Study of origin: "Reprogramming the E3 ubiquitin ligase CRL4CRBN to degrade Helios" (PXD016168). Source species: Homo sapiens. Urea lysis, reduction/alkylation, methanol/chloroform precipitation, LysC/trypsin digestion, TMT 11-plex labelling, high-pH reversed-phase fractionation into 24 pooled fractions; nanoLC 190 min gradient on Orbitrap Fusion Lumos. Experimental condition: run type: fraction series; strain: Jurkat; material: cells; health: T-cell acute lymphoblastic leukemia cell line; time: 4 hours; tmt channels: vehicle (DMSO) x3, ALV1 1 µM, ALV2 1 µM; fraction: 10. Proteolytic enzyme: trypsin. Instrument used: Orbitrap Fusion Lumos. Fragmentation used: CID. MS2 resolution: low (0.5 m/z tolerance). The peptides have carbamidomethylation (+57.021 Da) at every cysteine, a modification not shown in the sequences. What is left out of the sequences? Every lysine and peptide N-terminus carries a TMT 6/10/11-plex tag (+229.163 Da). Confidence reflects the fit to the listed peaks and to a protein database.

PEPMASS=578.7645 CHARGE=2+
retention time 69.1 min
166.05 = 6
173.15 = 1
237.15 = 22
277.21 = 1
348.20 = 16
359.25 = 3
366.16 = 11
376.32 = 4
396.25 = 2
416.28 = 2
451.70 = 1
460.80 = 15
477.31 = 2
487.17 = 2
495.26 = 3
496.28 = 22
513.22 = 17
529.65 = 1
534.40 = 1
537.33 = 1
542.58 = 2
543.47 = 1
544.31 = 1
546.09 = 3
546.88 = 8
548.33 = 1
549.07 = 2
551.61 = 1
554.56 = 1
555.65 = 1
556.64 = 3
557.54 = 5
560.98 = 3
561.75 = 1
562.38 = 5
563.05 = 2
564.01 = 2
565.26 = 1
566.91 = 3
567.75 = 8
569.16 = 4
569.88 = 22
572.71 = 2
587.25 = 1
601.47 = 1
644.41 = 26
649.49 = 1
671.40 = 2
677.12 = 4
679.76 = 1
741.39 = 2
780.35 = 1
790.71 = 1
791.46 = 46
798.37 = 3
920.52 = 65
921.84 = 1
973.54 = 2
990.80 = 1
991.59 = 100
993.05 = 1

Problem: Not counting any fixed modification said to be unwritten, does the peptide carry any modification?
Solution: Yes. Mods: oxidation on M8.

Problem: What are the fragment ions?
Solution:
991.59: b7
920.52: b6
791.46: b5
644.41: b4
569.88: precursor-H2O++
237.15: y2
513.22: y4
348.20: y3-H2O
366.16: y3
166.05: y1
798.37: y7
359.25: b1
973.54: b7-H2O

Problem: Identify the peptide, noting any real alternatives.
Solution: EGPMFEAM[Oxidation]
Probability correct: 99%
Could also be: -

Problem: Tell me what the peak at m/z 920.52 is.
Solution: m/z 920.52 is assigned as b6, that is, the first 6 residues (EGPMFE), charge 1+.

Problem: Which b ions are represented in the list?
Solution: b1, b4, b5, b6 and b7.

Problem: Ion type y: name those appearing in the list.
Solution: y1, y2, y3, y4 and y7.